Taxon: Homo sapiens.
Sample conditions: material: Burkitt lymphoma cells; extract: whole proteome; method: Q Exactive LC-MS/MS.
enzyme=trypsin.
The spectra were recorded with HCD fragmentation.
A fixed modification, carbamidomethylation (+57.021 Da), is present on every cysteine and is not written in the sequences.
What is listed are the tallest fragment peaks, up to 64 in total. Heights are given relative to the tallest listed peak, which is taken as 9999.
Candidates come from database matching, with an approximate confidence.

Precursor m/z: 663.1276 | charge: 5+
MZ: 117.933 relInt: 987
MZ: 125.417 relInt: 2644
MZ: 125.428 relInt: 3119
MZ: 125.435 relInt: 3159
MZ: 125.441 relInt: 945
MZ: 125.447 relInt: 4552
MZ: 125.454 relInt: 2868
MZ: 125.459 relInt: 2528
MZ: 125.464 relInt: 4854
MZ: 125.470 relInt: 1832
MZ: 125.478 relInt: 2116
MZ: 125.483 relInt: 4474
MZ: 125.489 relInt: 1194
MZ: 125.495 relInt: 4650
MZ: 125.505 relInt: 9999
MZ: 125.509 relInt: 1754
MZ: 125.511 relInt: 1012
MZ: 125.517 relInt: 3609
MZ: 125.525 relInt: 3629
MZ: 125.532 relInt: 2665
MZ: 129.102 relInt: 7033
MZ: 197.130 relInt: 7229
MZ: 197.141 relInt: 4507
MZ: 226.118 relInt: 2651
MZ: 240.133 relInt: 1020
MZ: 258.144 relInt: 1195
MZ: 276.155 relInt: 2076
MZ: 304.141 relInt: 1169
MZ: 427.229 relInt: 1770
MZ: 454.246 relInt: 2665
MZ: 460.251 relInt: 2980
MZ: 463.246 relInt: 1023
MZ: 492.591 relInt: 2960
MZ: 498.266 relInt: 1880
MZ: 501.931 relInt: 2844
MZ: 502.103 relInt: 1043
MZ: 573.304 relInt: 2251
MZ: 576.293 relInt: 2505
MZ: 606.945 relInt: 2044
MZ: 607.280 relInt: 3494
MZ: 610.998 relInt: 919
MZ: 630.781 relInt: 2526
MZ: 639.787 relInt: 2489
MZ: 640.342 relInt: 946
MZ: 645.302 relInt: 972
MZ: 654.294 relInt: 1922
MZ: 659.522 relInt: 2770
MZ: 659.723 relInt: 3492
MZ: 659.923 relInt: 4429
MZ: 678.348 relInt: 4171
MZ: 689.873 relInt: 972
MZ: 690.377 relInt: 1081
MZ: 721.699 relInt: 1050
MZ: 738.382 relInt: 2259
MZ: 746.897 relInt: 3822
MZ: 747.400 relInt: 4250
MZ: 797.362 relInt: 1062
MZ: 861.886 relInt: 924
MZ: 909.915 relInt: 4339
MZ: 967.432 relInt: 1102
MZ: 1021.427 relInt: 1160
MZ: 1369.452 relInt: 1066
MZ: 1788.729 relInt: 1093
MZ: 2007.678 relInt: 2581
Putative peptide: RRPEEKEPEKVNPQISDEKDEDEKEEK as its M+1 isotope (confidence 0.90)
PTMs: none
Calculated monoisotopic mass: 3309.5961 Da
Intensity explained: 42%
Backbone bonds with an ion: 10 of 26
From protein: DNA (cytosine-5)-methyltransferase 1 (DNMT1, P26358)
Location: 297-323
Observed mass: 3310.602 Da (M+1 peak)
Order not fixed by the main ion series: R1-E7, P8-E9, P13-Q14, S16-D17, E18-K19, D20-E25, E26-K27
Peak identities:
mz,ion
129.102,y1-H2O
258.144,y2-H2O
276.155,y2
427.229,b10 3+
460.251,b11 3+
463.246,b7 2+
498.266,b12 3+
573.304,b14 3+
576.293,b9 2+
606.945,y15 3+
607.280,y15 3+ iso1
610.998,b15 3+
630.781,y10-H2O 2+
639.787,y10 2+
640.342,b10 2+
645.302,y5-NH3
659.522,prec-NH3 5+
659.723,prec-NH3 5+ iso1
659.923,prec-NH3 5+ iso2
678.348,b17 3+
689.873,b11 2+
690.377,b11 2+ iso1
738.382,b12-NH3 2+
746.897,b12 2+
747.400,b12 2+ iso1
797.362,y13 2+
909.915,y15 2+
1021.427,y8